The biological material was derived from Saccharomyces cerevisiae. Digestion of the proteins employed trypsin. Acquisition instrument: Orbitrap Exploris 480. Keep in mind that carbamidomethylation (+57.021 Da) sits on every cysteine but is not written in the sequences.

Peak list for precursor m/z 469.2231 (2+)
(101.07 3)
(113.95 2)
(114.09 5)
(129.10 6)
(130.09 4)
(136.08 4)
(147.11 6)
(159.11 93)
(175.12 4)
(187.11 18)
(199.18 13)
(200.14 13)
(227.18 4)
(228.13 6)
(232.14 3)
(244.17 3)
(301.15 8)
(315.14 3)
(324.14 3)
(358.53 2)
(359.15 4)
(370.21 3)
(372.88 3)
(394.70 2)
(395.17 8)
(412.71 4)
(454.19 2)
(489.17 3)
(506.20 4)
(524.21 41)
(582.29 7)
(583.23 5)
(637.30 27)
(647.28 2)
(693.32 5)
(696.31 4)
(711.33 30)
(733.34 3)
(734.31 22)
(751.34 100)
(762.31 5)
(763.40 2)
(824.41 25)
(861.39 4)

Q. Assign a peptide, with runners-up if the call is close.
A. SVNIEM[Dioxidation]GR (90%)

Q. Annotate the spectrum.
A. y1 +R at 175.12, y2 +G at 232.14, y3 +M[Dioxidation] at 395.17, y4 +E at 524.21, y5 +I at 637.30, y6 +N at 751.34, b2 +SV at 187.11, b3 +N at 301.15, y4-H2O at 506.20, y6-H2O at 733.34, y6-NH3 at 734.31, a2 at 159.11, int NI-CO at 200.14, int NI at 228.13

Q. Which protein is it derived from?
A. Small ribosomal subunit protein bS18m (RSM18, P40033), residues 27 to 34.

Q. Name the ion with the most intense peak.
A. It is y6 at m/z 751.34: the last 6 residues (NIEMGR), charge 1+.